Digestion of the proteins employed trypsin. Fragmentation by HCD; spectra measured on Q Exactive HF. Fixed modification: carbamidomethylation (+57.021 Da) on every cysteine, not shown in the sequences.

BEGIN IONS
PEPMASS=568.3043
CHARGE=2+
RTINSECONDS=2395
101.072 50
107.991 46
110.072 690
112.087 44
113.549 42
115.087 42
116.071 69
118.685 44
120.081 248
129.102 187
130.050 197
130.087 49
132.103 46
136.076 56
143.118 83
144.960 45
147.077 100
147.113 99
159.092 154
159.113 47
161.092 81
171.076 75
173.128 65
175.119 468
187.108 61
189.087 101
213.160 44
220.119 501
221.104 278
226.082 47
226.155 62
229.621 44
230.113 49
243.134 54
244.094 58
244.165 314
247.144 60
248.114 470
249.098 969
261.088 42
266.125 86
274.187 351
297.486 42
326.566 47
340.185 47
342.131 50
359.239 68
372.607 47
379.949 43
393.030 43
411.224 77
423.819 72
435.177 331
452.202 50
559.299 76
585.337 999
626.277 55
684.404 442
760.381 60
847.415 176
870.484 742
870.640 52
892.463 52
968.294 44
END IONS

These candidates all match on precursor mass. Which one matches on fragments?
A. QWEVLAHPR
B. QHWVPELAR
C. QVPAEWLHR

B fits best. Ion matches (b and y): 1 for A, 7 for B and 1 for C.

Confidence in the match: firm
Fragment ions: 175.119 y1 +R; 359.239 y3 +LA; 585.337 y5 +PE; 684.404 y6 +V; 870.484 y7 +W; 266.125 b2 +QH; 452.202 b3 +W; 248.114 b2-H2O; 249.098 b2-NH3; 435.177 b3-NH3; 101.072 a1; 559.299 p-H2O 2+; 243.134 int EL; 340.185 int PEL; 411.224 int PELA; 110.072 immonium H; 112.087 immonium R-NH3; 159.092 immonium W